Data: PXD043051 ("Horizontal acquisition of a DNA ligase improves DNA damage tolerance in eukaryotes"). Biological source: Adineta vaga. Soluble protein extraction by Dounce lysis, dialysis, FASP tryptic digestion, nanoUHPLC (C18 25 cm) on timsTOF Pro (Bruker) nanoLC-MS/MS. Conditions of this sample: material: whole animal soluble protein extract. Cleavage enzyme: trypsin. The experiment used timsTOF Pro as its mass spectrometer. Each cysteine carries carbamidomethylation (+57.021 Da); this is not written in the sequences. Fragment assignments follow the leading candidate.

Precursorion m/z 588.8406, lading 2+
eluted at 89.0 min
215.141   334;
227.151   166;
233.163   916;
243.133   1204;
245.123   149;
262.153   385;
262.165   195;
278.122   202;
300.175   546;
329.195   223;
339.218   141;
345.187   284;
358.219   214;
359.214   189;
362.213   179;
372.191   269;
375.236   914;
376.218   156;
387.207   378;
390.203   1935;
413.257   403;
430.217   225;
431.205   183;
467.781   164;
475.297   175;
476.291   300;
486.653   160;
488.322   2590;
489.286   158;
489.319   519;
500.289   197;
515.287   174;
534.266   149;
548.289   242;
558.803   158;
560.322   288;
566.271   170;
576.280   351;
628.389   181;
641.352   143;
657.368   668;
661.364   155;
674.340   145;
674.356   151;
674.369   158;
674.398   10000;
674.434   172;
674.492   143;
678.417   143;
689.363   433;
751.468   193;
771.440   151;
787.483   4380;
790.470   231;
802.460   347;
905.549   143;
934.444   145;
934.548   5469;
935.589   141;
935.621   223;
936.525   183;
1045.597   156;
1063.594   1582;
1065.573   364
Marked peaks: [(215.141, "a2"), (243.133, "b2"), (245.123, "y2-NH3"), (262.153, "y2"), (329.195, "y5-NH3^2"), (362.213, "a3"), (372.191, "b3-H2O"), (375.236, "y3"), (390.203, "b3"), (413.257, "internal-IWL"), (467.781, "y7^2"), (488.322, "y4"), (500.289, "internal-WLLS"), (560.322, "internal-FIWL"), (576.280, "internal-EFIW"), (657.368, "y5-NH3"), (674.398, "y5"), (689.363, "b5"), (787.483, "y6"), (802.460, "b6"), (934.548, "y7"), (1045.597, "y8-H2O"), (1063.594, "y8")]
Likeliest peptide: LEFIWLLSR, possible; or IEFIWLLSR, possible
Leucine and isoleucine cannot be told apart here.
Measured neutral mass: 1175.667 Da